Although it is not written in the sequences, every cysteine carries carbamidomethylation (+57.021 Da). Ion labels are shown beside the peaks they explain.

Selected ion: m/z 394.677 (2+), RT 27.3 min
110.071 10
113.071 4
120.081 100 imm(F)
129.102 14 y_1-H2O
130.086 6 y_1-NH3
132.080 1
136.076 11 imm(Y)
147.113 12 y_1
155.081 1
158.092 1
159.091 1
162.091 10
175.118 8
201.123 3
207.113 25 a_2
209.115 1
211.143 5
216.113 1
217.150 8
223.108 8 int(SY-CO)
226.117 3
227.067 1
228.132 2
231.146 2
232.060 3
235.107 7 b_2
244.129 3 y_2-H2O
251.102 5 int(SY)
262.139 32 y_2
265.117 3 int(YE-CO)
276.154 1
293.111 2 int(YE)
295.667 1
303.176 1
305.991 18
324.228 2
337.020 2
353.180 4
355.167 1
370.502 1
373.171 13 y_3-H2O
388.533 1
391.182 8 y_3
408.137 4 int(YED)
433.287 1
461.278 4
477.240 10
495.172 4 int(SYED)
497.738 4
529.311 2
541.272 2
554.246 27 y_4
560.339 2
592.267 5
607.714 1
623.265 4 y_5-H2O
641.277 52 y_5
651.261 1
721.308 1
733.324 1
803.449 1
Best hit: FSYEDK
Assignment confidence: 99%
PTMs: none | Calculated monoisotopic mass: 787.3388 Da | Explained intensity: 72% | From protein: Cytochrome P450 2S1 (CYP2S1, Q96SQ9) | Location: 191-196 | Organism: Homo sapiens | Stretches of unproven order: none

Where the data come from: The sample was obtained from Homo sapiens. Digestion protease: trypsin. Fragmentation was carried out by HCD.